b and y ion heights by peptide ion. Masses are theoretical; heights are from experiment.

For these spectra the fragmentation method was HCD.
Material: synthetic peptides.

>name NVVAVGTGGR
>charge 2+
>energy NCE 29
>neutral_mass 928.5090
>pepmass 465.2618
#mass/charge	INTENSITY	assignment
175.119	2	y1
214.119	47	b2
289.162	2	y3
313.187	22	b3
384.224	10	b4
390.210	4	y4
447.231	33	y5
483.293	1	b5
546.299	29	y6
617.337	69	y7
698.383	1	b8
716.405	100	y8

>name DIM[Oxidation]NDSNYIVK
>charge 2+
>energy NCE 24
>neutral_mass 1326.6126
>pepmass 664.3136
#mass/charge	INTENSITY	assignment
147.113	27	y1
229.118	20	b2
246.181	23	y2
359.265	14	y3
376.154	22	b3
490.197	3	b4
522.329	7	y4
550.258	100	y9++
605.224	7	b5
606.800	15	y10++
636.372	3	y5
723.404	26	y6
838.430	21	y7
952.473	64	y8
969.362	10	b8
1099.509	48	y9
1181.514	4	b10

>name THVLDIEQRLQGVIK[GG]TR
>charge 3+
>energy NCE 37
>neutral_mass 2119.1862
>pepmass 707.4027
#mass/charge	INTENSITY	assignment
175.119	22	y1
239.114	100	b2
276.167	5	y2
338.182	38	b3
518.305	6	y3
566.293	4	b5
631.389	6	y4
656.894	22	y10++
721.415	9	y11++
777.957	45	y12++
787.478	12	y6
835.471	26	y13++
892.013	71	y14++
915.537	8	y7
941.547	68	y15++
1028.621	7	y8

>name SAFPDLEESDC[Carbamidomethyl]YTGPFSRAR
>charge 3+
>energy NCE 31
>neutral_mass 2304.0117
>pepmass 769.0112
#mass/charge	INTENSITY	assignment
159.076	12	b2
175.119	8	y1
246.156	2	y2
306.145	6	b3
395.720	2	y7++
446.243	2	y8++
527.775	2	y9++
607.790	30	y10++
665.304	3	y11++
708.820	20	y12++
773.341	30	y13++
790.432	2	y7
837.862	33	y14++
894.404	48	y15++
951.918	44	y16++
1000.444	100	y17++
1073.979	7	y18++
1214.573	3	y10

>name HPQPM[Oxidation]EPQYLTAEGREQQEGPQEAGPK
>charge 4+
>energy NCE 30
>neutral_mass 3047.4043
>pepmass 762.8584
#mass/charge	INTENSITY	assignment
235.119	7	b2
244.166	6	y2
301.187	7	y3
363.178	7	b3
363.693	3	y7++
368.658	5	b6++
372.224	7	y4
392.203	2	y8++
417.184	4	b7++
481.213	14	b8++
501.267	3	y5
562.745	19	b9++
607.266	8	b5
619.287	4	b10++
669.811	5	b11++
670.311	4	b17+++
726.378	7	y7
727.355	2	y13++
736.308	39	b6
755.866	24	y14++
771.708	5	y21+++
783.400	13	y8
820.387	25	y15++
833.361	2	b7
855.906	41	y16++
906.430	100	y17++
912.442	6	y9
961.420	36	b8
962.972	40	y18++
1044.503	26	y19++
1108.533	3	y20++
1124.483	12	b9
1237.567	2	b10

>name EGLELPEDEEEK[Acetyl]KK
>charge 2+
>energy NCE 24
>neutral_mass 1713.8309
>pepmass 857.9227
#mass/charge	INTENSITY	assignment
147.113	2	y1
187.071	7	b2
300.155	7	b3
429.198	17	b4
445.313	2	y3
542.282	17	b5
587.285	12	y9++
643.827	11	y10++
708.349	4	y11++
764.891	2	y12++
832.441	3	y6
1173.563	100	y9
1286.647	11	y10
1415.690	4	y11

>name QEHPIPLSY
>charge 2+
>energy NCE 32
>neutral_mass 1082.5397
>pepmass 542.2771
#mass/charge	INTENSITY	assignment
182.081	100	y1
258.108	1	b2
269.113	82	y2
303.156	10	b5++
351.682	10	b6++
382.197	2	y3
395.167	47	b3
451.740	2	b8++
479.250	18	y4
492.220	8	b4
605.304	89	b5
689.387	2	y6
702.357	9	b6
815.441	41	b7
902.473	14	b8

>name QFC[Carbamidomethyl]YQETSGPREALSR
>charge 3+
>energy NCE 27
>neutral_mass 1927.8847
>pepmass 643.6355
#mass/charge	INTENSITY	assignment
175.119	3	y1
276.134	10	b2
414.738	2	y7++
436.165	3	b3
443.249	8	y8++
446.272	2	y4
486.765	12	y9++
537.289	32	y10++
601.810	56	y11++
665.839	88	y12++
747.371	100	y13++
827.386	90	y14++
900.920	13	y15++

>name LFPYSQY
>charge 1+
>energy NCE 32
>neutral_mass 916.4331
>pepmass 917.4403
#mass/charge	INTENSITY	assignment
261.160	25	b2
310.140	16	y2
358.213	6	b3
397.172	33	y3
560.235	10	y4
657.288	100	y5
804.356	11	y6

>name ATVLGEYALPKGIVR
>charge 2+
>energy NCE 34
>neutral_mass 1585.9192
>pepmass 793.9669
#mass/charge	INTENSITY	assignment
173.092	14	b2
175.119	10	y1
272.160	17	b3
274.187	4	y2
385.245	5	b4
427.285	1	y8++
442.266	3	b5
444.293	8	y4
508.816	7	y9++
571.309	4	b6
572.388	3	y5
573.338	4	y10++
601.848	15	y11++
658.390	26	y12++
669.441	94	y6
707.924	10	y13++
734.372	2	b7
758.448	1	y14++
782.525	36	y7
805.409	3	b8
853.562	50	y8
1016.625	56	y9
1145.668	21	y10
1202.689	100	y11
1315.773	28	y12
1414.842	2	y13

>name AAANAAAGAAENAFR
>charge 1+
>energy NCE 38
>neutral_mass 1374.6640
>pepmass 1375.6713
#mass/charge	INTENSITY	assignment
143.081	20	b2
175.119	100	y1
214.119	28	b3
322.187	17	y2
328.162	60	b4
393.224	32	y3
399.199	53	b5
470.236	29	b6
507.267	49	y4
598.294	14	b8
707.347	9	y6
906.443	14	y9
1233.597	13	y13